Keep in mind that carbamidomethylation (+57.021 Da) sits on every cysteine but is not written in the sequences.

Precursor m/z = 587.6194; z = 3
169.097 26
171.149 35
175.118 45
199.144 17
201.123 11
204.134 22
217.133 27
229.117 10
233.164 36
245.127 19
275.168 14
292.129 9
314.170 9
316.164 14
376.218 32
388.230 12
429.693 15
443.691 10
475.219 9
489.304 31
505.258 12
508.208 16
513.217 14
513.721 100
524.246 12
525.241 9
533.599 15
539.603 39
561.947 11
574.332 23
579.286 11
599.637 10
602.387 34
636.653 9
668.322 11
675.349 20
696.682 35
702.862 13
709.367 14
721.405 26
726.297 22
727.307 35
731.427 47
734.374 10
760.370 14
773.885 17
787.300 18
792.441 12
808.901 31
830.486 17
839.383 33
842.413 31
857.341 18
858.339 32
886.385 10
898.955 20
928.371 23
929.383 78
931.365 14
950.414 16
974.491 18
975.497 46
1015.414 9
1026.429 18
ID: GSPDDKDSEVELLTAGK (almost certain)
Molecular formula: C73H121N19O31; Precursor mass error: -6.4 ppm; Share of listed intensity explained: 22%; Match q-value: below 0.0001; Measured neutral mass: 1759.836 Da; Order not shown by the fragments: G1-S2, D5-E9, G16-K17
Identified fragments:
204.134 → y2
275.168 → y3
376.218 → y4
489.304 → y5
539.603 → y15+++
602.387 → y6
702.862 → y13++
731.427 → y7
760.370 → y14++
808.901 → y15++
830.486 → y8
931.365 → b9
Apparently also in the isolation window: KFNALFAQGNYSEAAK, charge 3, m/z 586.96; its peaks: y5 505.258, b5 574.332, y6 668.322, b6 721.405, b7 792.441, y8 839.383

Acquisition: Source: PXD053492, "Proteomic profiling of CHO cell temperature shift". The sample under study is from Cricetulus griseus. Experimental condition: strain: CHO-K1 (monoclonal antibody producing); material: cells; medium: SFM-II; treatment: temperature shift to 31 °C. Digestion: trypsin. The spectra come from Orbitrap Eclipse, and fragmentation was by HCD.